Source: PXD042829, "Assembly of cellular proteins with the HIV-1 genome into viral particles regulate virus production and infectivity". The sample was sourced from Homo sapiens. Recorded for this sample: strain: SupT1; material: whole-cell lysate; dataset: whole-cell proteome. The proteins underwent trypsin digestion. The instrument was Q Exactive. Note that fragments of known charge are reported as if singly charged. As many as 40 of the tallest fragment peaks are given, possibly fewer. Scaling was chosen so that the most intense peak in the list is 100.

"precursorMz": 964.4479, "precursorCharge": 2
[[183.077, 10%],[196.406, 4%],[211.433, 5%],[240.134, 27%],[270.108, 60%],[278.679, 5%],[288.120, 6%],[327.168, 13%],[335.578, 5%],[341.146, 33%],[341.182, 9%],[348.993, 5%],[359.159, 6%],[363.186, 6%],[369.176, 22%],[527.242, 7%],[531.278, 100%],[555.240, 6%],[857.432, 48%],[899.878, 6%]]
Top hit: [Acetyl]-SASAPAAEGEGTPTQPASEK
Certainty: 0.90
Mods: acetylation on the N-terminus
Theoretical neutral mass: 1926.8807 Da
Precursor mass error: +0.3 ppm
Share of listed intensity explained: 90%
Cleavages seen: 6 of 19
Protein match: Protein DEK (DEK, P35659)
Organism: Homo sapiens
Observed mass: 1926.881 Da
Stretches of unproven order: S1-S3, P5-A6, A7-T12, P13-Q15, P16-A17, S18-K20
Peak annotations:
y5 531.278
b3-H2O 270.108
y8 857.432
b4-H2O 341.146
int APA 240.134
int PAAE 369.176
int PTQ 327.168
b2-H2O 183.077
b6 527.242
b4 359.159
int PAAEGE 555.240
b3 288.120
y3 363.186